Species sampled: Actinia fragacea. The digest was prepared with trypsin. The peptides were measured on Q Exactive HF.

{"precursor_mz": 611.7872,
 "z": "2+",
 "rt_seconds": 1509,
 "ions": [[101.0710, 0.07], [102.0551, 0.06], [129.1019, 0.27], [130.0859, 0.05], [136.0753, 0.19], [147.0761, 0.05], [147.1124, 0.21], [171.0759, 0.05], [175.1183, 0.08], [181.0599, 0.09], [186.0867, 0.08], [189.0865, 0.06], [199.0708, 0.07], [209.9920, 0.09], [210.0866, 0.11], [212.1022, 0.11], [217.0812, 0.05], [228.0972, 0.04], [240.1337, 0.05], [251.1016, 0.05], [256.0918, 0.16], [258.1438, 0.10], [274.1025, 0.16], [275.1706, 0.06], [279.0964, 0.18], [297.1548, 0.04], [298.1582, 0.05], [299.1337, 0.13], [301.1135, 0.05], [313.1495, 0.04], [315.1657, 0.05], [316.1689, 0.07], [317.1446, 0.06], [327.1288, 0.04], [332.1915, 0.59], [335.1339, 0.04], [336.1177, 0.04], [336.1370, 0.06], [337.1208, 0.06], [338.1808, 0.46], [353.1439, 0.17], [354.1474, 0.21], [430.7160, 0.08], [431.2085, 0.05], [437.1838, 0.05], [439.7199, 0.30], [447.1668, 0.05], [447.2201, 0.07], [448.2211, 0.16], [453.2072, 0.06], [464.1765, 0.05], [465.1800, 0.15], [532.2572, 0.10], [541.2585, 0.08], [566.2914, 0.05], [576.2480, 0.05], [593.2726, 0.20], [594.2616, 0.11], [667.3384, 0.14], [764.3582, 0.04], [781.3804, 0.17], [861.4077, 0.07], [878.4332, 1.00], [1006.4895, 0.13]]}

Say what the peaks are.
102.0551 -> a1; 136.0753 -> imm. Y; 175.1183 -> y1; 189.0865 -> a2; 199.0708 -> b2-H2O; 212.1022 -> int PN; 217.0812 -> b2; 251.1016 -> int DY-CO; 256.0918 -> b3-H2O; 274.1025 -> b3; 279.0964 -> int DY; 313.1495 -> int PNT; 327.1288 -> b4-H2O; 338.1808 -> y2; 430.7160 -> y7-H2O^2; 431.2085 -> y7-NH3^2; 439.7199 -> y7^2; 453.2072 -> y3; 541.2585 -> int PNTLD; 566.2914 -> y4; 667.3384 -> y5; 764.3582 -> y6-NH3; 781.3804 -> y6; 861.4077 -> y7-NH3; 878.4332 -> y7; 1006.4895 -> y9

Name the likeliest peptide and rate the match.
ESGAPNTLDYR
Estimated confidence: almost certain
Other possibilities: none found

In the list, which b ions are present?
b2 and b3.